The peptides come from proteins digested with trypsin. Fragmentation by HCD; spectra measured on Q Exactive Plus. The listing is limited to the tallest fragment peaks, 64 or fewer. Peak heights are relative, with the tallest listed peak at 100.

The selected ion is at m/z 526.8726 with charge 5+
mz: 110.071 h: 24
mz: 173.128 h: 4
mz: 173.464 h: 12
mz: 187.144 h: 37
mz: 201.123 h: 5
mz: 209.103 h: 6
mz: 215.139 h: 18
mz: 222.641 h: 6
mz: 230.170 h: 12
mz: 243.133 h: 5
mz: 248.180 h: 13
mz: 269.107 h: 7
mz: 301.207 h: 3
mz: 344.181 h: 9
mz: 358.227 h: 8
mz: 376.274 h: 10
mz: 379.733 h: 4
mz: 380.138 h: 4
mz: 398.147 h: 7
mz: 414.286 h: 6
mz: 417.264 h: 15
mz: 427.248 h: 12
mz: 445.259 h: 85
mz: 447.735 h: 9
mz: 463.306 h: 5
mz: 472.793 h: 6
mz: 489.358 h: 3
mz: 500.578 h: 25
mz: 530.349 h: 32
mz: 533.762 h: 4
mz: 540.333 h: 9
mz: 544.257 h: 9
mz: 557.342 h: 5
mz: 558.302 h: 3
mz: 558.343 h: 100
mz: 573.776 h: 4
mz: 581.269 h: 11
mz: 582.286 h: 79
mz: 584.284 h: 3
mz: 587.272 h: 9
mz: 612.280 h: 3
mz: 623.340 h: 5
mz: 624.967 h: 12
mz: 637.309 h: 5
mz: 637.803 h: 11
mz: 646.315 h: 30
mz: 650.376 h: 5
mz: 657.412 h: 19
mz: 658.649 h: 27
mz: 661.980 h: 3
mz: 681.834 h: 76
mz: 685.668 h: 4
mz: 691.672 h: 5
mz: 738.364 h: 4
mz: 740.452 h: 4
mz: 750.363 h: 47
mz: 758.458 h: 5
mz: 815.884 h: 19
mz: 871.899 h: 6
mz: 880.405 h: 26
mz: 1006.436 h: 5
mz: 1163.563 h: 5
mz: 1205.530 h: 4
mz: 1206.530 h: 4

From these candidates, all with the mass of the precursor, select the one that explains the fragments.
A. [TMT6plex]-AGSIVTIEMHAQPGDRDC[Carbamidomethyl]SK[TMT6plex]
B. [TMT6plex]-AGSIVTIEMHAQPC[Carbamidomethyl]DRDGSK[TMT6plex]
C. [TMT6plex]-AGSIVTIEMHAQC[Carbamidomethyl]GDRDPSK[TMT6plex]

A, [TMT6plex]-AGSIVTIEMHAQPGDRDC[Carbamidomethyl]SK[TMT6plex]. b and y ions matched in the spectrum: 25 for A, 22 for B and 21 for C.

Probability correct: 0.99
Ion assignments: b(4) at 558.343 | b(3) at 445.259 | y(8)++ at 582.286 | y(10)++ at 681.834 | y(11)++ at 750.363 | internal TI-CO at 187.144 | a(4) at 530.349 | y(9)++ at 646.315 | y(15)+++ at 658.649 | y(13)++ at 880.405 | y(11)+++ at 500.578 | imm H at 110.071 | y(12)++ at 815.884 | b(5) at 657.412 | internal TI at 215.139 | a(3) at 417.264 | b(3)-H2O at 427.248 | y(14)+++ at 624.967 | cleaved tag at 230.170 | y(9)-NH3++ at 637.803 | y(1) at 376.274 | internal TIE at 344.181 | y(5)++ at 447.735 | y(12)+++ at 544.257 | y(13)+++ at 587.272 | b(4)-H2O at 540.333 | b(2) at 358.227 | internal EMH at 398.147 | internal MH at 269.107 | y(13)-NH3++ at 871.899 | internal HA at 209.103 | y(16)+++ at 691.672 | y(9)-H2O++ at 637.309 | y(8) at 1163.563 | b(6) at 758.458 | y(2) at 463.306 | internal IE at 243.133 | internal SI at 201.123 | y(3) at 623.340 | internal SI-CO at 173.128 | y(8)-NH3++ at 573.776 | b(6)-H2O at 740.452 | y(7)++ at 533.762 | internal EMH-H2O at 380.138 | y(4) at 738.364 | b(1) at 301.207